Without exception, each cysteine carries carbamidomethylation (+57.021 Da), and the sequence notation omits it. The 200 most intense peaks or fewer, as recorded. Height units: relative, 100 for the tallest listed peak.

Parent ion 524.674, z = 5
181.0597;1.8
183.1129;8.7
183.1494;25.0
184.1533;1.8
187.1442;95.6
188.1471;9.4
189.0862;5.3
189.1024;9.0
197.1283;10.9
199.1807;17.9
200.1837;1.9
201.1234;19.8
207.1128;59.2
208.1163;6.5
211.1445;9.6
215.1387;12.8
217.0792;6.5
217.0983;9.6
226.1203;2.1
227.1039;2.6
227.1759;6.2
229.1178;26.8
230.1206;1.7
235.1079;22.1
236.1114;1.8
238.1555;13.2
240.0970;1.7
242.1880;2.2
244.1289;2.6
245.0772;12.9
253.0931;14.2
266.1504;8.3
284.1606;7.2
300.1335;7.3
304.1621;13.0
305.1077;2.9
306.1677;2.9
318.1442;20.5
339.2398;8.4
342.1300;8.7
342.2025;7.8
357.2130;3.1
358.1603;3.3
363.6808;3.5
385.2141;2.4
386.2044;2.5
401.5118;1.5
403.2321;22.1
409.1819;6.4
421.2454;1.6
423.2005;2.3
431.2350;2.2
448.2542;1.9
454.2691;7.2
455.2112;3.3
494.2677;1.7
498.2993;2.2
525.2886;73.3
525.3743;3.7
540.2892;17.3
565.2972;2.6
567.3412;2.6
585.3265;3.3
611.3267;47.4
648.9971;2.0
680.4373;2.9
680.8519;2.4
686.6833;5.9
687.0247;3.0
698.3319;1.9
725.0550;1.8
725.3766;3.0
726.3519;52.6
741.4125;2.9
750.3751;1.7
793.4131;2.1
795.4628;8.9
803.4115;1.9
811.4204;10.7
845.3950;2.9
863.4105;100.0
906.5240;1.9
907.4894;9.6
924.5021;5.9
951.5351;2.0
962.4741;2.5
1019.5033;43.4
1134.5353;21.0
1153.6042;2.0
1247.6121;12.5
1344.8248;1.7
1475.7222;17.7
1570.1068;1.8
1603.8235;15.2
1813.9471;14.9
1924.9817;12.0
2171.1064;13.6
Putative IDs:
  FSTILDEPIKDILDGVHDAHVER | 99%
Molecular formula: C116H183N31O38
Calculated mass: 2618.3340 Da
Intensity explained: 81%
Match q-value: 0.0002
Observed mass: 2618.334 Da
Annotation: [(863.4105, "y7"), (187.1442, "int TI-CO"), (207.1128, "a2"), (726.3519, "y6"), (611.3267, "y5"), (1019.5033, "y9"), (229.1178, "int LD"), (183.1494, "int PI-CO"), (235.1079, "b2"), (403.2321, "y3"), (1134.5353, "y10"), (318.1442, "b3-H2O"), (201.1234, "int LD-CO"), (199.1807, "int IL-CO"), (1475.7222, "y13"), (540.2892, "y4"), (1603.8235, "y14"), (1813.9471, "y16"), (253.0931, "int HD"), (2171.1064, "y19"), (304.1621, "y2"), (245.0772, "int DE"), (215.1387, "int TI"), (1247.6121, "y11"), (1924.9817, "y17-H2O"), (197.1283, "int TI-H2O"), (217.0983, "b2-H2O"), (211.1445, "int PI"), (907.4894, "y16++"), (188.1471, "int TI-CO M+1"), (342.1300, "int DEP"), (339.2398, "int PIK"), (342.2025, "int ILD"), (454.2691, "int PIKD"), (208.1163, "a2 M+1"), (409.1819, "int DGVH"), (227.1759, "int IL"), (686.6833, "y18+++"), (189.0862, "int ST"), (363.6808, "y6++"), (358.1603, "int LDE"), (455.2112, "int LDEP"), (357.2130, "int IKD"), (680.4373, "int PIKDIL"), (845.3950, "y7-H2O"), (306.1677, "y5++"), (244.1289, "int KD"), (227.1039, "int EP"), (386.2044, "y3-NH3"), (962.4741, "y8"), (385.2141, "y3-H2O"), (680.8519, "y12++"), (423.2005, "y7-H2O++"), (431.2350, "b4-H2O"), (242.1880, "int IK"), (793.4131, "y14-H2O++"), (200.1837, "int IL-CO M+1"), (184.1533, "int PI-CO M+1"), (236.1114, "b2 M+1"), (230.1206, "int LD M+1")]

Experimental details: In terms of species, the sample is from Verticillium dahliae JR2. Digestion enzyme: trypsin. For these measurements the instrument was Q Exactive HF. Fragment m/z values are singly charged equivalents where a charge could be assigned, and as recorded otherwise.